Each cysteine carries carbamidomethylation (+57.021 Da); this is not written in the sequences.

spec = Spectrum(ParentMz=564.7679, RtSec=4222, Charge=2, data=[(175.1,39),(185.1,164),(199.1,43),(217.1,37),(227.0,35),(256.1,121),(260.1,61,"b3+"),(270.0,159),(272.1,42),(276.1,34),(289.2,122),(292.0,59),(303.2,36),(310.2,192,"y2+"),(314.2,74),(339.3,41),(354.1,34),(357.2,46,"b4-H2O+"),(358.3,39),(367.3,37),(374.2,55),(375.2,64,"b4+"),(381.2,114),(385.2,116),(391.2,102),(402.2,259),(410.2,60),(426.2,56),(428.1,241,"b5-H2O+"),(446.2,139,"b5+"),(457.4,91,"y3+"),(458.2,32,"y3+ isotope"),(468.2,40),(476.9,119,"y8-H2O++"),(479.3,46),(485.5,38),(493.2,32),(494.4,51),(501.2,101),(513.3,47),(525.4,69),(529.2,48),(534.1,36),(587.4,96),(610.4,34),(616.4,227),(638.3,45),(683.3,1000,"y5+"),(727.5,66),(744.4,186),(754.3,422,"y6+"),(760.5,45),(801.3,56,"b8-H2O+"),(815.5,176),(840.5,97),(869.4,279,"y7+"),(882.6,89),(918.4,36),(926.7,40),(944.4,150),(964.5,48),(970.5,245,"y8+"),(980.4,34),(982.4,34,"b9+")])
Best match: SATDAPEFYK
Confidence: very high, 99%
Mods: none | Elemental formula: C51H73N11O18 | Monoisotopic mass: 1127.5135 Da | Precursor error: +6.9 ppm | Matched intensity: 45% | Bond coverage: 7 of 9 | Order not shown by the fragments: S1-A2, P6-E7

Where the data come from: Origin (species): Leishmania donovani. The sample: strain: HU3; material: promastigote cells; time: mid-logarithmic growth phase; medium: RPMI with 10% fetal bovine serum and hemin. Proteolysis: trypsin. Acquisition was done on LTQ Orbitrap Velos. MS2 resolution: low (0.5 m/z tolerance).